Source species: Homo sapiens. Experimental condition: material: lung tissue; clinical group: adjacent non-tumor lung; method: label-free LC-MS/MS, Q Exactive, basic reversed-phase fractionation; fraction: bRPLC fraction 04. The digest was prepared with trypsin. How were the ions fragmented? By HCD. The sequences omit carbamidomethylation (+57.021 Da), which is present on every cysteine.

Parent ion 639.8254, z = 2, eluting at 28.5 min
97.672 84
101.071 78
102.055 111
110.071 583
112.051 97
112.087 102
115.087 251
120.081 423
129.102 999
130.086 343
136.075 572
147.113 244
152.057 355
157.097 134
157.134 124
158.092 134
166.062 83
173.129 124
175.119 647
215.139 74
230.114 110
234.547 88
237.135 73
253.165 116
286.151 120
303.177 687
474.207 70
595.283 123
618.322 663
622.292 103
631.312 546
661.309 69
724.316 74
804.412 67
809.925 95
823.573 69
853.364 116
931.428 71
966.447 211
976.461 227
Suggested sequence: [Carbamyl]-LRLEEYEQR, 99%
Modified residues: carbamylation on the N-terminus | Elemental formula: C54H87N17O19 | Mass error: -0.1 ppm | From protein: Microtubule-actin cross-linking factor 1, isoforms 1/2/3/4/5 (MACF1, Q9UPN3) | Residues: 1058-1066 | Protein's organism: Homo sapiens
Peak labels: 101.071 imm(Q) | 102.055 imm(E) | 112.087 imm(R-NH3) | 129.102 a1 | 136.075 imm(Y) | 157.097 b1 | 158.092 y1-NH3 | 175.119 y1 | 286.151 y2-NH3 | 303.177 y2 | 595.283 y4 | 631.312 precursor-NH3²⁺ | 724.316 y5 | 853.364 y6 | 966.447 y7 | 976.461 b7